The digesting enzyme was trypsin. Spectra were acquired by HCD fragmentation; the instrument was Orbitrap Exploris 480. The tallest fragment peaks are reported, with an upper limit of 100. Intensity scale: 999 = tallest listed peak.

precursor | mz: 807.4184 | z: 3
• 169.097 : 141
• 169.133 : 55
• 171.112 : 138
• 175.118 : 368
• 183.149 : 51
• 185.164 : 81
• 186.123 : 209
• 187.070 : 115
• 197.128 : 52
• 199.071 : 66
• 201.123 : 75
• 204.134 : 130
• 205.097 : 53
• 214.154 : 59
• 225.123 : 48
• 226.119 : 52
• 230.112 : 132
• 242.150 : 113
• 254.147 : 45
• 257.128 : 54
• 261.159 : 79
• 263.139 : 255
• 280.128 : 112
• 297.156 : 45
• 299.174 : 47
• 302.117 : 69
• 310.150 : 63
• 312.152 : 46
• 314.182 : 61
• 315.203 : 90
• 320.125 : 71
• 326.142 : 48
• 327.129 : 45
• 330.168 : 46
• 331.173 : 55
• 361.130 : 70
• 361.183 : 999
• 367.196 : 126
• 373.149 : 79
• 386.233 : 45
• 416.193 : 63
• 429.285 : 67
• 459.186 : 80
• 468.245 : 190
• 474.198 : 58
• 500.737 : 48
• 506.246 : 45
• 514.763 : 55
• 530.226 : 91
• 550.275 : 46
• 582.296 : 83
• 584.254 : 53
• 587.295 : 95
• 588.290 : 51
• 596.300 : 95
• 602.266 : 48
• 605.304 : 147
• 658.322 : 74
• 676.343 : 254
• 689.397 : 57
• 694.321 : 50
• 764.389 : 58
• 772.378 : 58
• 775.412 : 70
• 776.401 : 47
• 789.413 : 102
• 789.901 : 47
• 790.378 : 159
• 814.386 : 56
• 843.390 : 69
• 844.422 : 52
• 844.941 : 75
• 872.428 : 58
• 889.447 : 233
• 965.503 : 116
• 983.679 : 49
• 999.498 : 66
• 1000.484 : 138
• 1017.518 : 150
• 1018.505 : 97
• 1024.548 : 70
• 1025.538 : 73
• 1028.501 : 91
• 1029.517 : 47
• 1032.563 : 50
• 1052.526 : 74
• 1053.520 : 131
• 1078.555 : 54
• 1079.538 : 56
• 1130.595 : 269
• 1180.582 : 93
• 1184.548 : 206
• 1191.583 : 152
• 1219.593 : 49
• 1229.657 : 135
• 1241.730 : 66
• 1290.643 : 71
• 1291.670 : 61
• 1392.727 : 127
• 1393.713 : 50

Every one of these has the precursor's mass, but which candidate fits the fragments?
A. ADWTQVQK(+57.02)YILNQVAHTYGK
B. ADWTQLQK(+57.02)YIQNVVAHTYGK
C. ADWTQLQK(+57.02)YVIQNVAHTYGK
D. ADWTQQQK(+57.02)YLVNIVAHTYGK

C, namely ADWTQLQK(+57.02)YVIQNVAHTYGK. Matched b and y ions: 14 for A, 19 for B, 23 for C and 11 for D.

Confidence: fairly confident
Annotation:
- y2-H2O, 186.12
- b2, 187.07
- y2, 204.13
- int. AHT, 310.15
- y3, 367.20
- b3, 373.15
- int. WTQ, 416.19
- y4, 468.25
- b4, 474.20
- y9-NH3 2+, 500.74
- b8-NH3 2+, 506.25
- b8 2+, 514.76
- b5-H2O, 584.25
- y5-H2O, 587.30
- b9 2+, 596.30
- b5, 602.27
- y5, 605.30
- y6-H2O, 658.32
- y6, 676.34
- y7, 775.41
- y13 2+, 789.41
- b7, 843.39
- y14-NH3 2+, 844.94
- y8-NH3, 872.43
- y8, 889.45
- y16-NH3 2+, 965.50
- y9-H2O, 999.50
- y9-NH3, 1000.48
- y9, 1017.52
- b17-H2O 2+, 1018.51
- y17 2+, 1024.55
- b8, 1028.50
- y10, 1130.60
- b9, 1191.58
- y11, 1229.66
- b10, 1290.64
- y12, 1392.73